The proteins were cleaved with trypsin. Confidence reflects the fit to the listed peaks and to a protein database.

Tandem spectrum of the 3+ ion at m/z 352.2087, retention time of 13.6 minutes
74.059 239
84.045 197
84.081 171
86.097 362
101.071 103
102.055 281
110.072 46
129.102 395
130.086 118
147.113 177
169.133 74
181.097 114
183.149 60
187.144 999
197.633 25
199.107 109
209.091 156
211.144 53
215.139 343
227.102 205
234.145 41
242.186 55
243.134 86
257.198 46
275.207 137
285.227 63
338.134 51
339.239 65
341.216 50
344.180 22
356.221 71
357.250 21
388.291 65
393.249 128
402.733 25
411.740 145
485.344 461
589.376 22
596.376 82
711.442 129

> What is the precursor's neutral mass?
Result 1053.604 Da; calc: (m/z − 1.00728) × 3.

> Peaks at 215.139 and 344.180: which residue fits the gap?
The interval measures 129.041 and matches glutamate (E), residue mass 129.043.

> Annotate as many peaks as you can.
| m/z | ion |
|---|---|
| 147.113 | y1 +K |
| 74.059 | y1^2+ |
| 275.207 | y2 +K |
| 388.291 | y3 +L |
| 485.344 | y4 +P |
| 711.442 | y6 +PE |
| 356.221 | y6^2+ |
| 215.139 | b2 +TL |
| 344.180 | b3 +E |
| 129.102 | y1-H2O |
| 130.086 | y1-NH3 |
| 257.198 | y2-H2O |
| 596.376 | y5-H2O |
| 411.740 | y7-H2O^2+ |
| 187.144 | a2 |
| 183.149 | internal PL-CO |
| 199.107 | internal EP-CO |
| 209.091 | internal EP-H2O |
| 211.144 | internal PL |
| 227.102 | internal EP |
| 242.186 | internal LK |
| 243.134 | internal LE |
| 339.239 | internal PLK |
| 84.045 | imm(E-H2O) |
| 84.081 | imm(K-NH3) |
| 86.097 | imm(L/I) |
| 102.055 | imm(E) |

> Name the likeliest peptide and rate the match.
TLEPEPLKK [99%]